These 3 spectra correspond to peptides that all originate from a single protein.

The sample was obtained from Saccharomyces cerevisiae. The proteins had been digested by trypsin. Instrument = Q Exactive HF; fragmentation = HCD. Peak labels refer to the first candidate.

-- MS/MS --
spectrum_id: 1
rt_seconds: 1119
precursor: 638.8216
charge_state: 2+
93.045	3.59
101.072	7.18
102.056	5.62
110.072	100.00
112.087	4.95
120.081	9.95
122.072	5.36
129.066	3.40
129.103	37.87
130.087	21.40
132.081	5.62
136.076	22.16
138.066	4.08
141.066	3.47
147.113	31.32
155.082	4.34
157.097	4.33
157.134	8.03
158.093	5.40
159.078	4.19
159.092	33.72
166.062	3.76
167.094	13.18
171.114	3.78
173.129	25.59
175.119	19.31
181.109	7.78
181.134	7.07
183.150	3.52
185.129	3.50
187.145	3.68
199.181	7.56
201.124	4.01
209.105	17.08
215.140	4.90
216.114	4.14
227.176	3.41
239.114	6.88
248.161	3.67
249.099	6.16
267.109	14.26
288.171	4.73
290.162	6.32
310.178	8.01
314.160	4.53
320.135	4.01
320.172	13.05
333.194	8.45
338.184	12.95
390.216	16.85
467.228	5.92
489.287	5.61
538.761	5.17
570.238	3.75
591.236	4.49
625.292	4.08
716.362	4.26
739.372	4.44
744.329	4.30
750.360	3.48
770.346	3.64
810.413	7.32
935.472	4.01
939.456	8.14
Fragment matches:
ion	m/z
y1	147.113
y2	333.194
y3	390.216
y4	489.287
y6	739.372
y7	810.413
y8	939.456
y9(2+)	538.761
b2	201.124
b3	338.184
b4	467.228
b6	625.292
y1-H2O	129.103
y1-NH3	130.087
b3-H2O	320.172
b7-H2O	770.346
a2	173.129
internal AS-H2O	141.066
internal VG	157.097
internal AS	159.078
internal HE-CO	239.114
internal HE-H2O	249.099
internal HE	267.109
E immonium	102.056
H immonium	110.072
Y immonium	136.076
W immonium	159.092
Assignment: SIHEASYVGWK (near certain)

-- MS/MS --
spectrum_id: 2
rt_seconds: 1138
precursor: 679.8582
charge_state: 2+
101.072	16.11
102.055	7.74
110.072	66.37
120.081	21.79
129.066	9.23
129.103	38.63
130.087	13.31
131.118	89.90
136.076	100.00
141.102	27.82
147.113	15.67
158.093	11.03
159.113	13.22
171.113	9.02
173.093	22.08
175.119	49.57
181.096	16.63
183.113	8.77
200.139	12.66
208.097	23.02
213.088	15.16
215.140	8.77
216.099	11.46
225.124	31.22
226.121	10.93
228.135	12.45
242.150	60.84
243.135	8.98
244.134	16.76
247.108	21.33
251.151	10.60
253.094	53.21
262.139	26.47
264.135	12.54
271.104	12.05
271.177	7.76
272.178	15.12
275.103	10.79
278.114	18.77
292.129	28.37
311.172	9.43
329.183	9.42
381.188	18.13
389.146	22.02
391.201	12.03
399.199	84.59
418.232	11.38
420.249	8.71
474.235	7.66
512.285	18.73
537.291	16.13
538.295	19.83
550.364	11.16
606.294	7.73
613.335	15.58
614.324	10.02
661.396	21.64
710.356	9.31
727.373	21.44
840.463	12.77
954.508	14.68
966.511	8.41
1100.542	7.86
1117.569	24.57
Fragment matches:
ion	m/z
y1	147.113
y2	262.139
y3	399.199
y4	512.285
y5	613.335
y6	727.373
y7	840.463
y8	954.508
y9	1117.569
b2	242.150
y1-H2O	129.103
y1-NH3	130.087
y3-H2O	381.188
y6-NH3	710.356
y9-NH3	1100.542
b2-NH3	225.124
b5-H2O	614.324
internal NL-CO	200.139
internal TL	215.140
internal NT	216.099
internal NL	228.135
internal LH	251.151
internal HD	253.094
internal QY-CO	264.135
internal YN	278.114
internal QY	292.129
internal LNT-H2O	311.172
internal LNT	329.183
internal YNL	391.201
Q immonium	101.072
H immonium	110.072
Y immonium	136.076
Assignment: IQYNLNTLHDK (near certain)

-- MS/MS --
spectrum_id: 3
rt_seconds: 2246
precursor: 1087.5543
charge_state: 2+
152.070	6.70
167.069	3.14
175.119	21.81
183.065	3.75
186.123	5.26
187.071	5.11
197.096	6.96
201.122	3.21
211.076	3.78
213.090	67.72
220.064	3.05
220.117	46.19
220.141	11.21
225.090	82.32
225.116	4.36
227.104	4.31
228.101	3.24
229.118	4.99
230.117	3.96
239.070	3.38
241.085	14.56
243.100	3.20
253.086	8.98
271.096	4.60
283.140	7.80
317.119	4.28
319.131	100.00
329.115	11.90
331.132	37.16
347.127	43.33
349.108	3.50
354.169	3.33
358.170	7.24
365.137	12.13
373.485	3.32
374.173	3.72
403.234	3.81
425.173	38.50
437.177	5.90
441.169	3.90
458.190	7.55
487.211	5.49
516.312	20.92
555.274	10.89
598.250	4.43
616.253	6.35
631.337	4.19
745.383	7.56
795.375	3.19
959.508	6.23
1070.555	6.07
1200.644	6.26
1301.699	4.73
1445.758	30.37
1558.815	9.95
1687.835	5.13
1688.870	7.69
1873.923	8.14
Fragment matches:
ion	m/z
y1	175.119
y3	403.234
y4	516.312
y5	631.337
y6	745.383
y8	959.508
y10	1200.644
y11	1301.699
y13	1445.758
y14	1558.815
y17	1873.923
b4	358.170
b5	487.211
b6	616.253
y9-NH3	1070.555
b3-H2O	283.140
b6-H2O	598.250
Assignment: DGKGEEIGSTIQTLNDLIDR (near certain)

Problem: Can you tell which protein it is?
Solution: Tricalbin-1 (TCB1, Q12466).

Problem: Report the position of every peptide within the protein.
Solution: SIHEASYVGWK (59-69), IQYNLNTLHDK (470-480), DGKGEEIGSTIQTLNDLIDR (597-616).

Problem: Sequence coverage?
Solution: They cover 4% of the protein, 42 of its 1186 residues.